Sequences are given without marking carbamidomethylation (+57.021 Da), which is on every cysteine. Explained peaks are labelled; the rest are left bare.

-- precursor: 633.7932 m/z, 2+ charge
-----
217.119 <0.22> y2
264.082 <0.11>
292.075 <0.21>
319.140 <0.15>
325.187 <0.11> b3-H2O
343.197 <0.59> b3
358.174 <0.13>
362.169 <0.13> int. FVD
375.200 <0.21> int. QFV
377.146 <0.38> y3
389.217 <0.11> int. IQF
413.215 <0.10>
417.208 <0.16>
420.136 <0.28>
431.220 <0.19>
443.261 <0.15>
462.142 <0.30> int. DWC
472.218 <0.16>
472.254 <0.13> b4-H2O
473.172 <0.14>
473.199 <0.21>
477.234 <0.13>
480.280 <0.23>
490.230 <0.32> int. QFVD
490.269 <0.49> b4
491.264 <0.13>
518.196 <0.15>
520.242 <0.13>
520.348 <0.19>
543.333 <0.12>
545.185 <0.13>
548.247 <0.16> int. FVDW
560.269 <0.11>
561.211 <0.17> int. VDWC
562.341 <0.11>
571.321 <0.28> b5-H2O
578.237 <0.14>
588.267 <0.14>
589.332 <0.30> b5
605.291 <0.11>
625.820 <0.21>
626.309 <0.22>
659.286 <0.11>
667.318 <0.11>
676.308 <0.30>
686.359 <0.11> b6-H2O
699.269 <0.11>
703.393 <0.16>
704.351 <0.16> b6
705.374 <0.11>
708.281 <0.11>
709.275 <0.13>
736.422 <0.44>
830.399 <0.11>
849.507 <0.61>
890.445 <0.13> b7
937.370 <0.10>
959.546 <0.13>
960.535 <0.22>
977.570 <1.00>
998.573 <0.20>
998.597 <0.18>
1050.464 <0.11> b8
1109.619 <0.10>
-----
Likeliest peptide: TIQFVDWCPT
Confidence: 99%
Other possibilities: none found
Molecular formula: C58H83N13O17S
Theoretical neutral mass: 1265.5751 Da
Intensity explained: 34%
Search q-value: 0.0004
Neutral mass: 1265.572 Da

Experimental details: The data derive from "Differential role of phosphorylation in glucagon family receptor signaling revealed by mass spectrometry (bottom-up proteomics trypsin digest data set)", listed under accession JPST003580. Species sampled: Homo sapiens. Proteins were subjected to digestion with trypsin.